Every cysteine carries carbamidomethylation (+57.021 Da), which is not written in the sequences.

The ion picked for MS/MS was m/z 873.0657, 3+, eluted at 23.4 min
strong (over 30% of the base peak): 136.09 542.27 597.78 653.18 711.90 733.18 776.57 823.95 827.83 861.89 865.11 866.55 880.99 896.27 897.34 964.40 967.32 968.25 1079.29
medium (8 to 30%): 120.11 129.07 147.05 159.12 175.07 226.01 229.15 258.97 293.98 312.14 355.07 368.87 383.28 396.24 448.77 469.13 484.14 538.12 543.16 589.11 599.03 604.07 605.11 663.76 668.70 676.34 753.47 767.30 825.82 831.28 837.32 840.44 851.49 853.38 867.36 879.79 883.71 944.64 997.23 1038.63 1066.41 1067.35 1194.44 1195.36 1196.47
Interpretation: RAAENPPEVDDVEEVAYEYEHR
ID confidence: 99%
Not ruled out: none in contention
Elemental formula: C112H165N31O42
Peak assignments: b5 (542.27) | y6 (896.27) | y7 (967.32) | immonium Y (136.09) | b14²⁺ (776.57) | b13²⁺ (711.90) | y5 (733.18) | b11²⁺ (597.78) | b16²⁺ (861.89) | y6 13C (897.34) | y13²⁺ (827.83) | b9 (964.40) | b10 (1079.29) | a1 (129.07) | b5 13C (543.16) | y9 or y20²⁺ (1195.36) | b15²⁺ (825.82) | b14-H2O²⁺ (767.30) | y4 (604.07) | a8 (837.32) | b11 (1194.44) | y2 (312.14) | y6²⁺ (448.77) | y7²⁺ (484.14) | y8 (1066.41) | y1 (175.07) | y17²⁺ (1038.63) | b7²⁺ (368.87)

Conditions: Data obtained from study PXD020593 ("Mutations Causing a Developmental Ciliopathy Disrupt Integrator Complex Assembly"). The study's record names Drosophila melanogaster and Homo sapiens. Sample conditions: strain: S2. The digestion used trypsin. Instrument used: Orbitrap Fusion. The fragment scans are low resolution (about ±0.5 m/z).